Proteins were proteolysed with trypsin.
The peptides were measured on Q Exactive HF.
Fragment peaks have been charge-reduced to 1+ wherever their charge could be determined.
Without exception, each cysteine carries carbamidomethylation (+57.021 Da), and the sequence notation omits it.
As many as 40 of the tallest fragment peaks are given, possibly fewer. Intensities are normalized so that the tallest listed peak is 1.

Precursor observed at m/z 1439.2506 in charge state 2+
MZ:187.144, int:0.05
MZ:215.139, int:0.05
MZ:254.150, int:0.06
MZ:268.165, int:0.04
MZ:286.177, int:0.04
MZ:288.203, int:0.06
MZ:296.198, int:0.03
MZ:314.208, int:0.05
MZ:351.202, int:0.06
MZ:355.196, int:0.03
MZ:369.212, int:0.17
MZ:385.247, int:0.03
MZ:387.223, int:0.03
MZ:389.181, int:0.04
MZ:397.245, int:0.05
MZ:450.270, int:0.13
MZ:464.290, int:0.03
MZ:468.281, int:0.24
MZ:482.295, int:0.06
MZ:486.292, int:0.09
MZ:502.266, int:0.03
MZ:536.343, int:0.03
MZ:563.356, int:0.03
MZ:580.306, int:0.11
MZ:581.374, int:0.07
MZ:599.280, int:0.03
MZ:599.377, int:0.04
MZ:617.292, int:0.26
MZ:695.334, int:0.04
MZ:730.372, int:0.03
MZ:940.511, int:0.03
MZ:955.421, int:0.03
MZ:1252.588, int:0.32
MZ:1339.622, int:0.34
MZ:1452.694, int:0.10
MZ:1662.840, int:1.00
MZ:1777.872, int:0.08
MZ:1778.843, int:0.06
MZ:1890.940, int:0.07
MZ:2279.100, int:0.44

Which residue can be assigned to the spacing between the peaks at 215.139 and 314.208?
The peaks are 99.069 apart, matching valine (V) with residue mass 99.068.

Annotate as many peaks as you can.
y14 = 1662.840, y20 = 2279.100, y11 = 1339.622, y10 = 1252.588, PGSFLD internal = 617.292, b5-H2O = 468.281, y4 = 580.306, y12 = 1452.694, b5 = 486.292, y15 = 1777.872, b6-H2O = 581.374, y16 = 1890.940, y2 = 288.203, b2 = 215.139, a2 = 187.144, b4-H2O = 397.245, b3 = 314.208, y5 = 695.334, LPG internal = 268.165, PGSF internal = 389.181, b6 = 599.377, TAL internal = 286.177, IVTA internal = 385.247, LPGS internal = 355.196, y7 = 955.421, PGSFL internal = 502.266, b3-H2O = 296.198

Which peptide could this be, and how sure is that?
TIVTALPGSFLDPLLSPSLMEDYELR, probability 99%

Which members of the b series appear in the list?
b2, b3, b5 and b6.

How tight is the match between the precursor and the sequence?
That is an error of -0.5 ppm, since the calculated m/z is 1439.2514.

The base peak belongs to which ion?
At m/z 1662.840: y14, corresponding to the last 14 residues (PLLSPSLMEDYELR), charge 1+.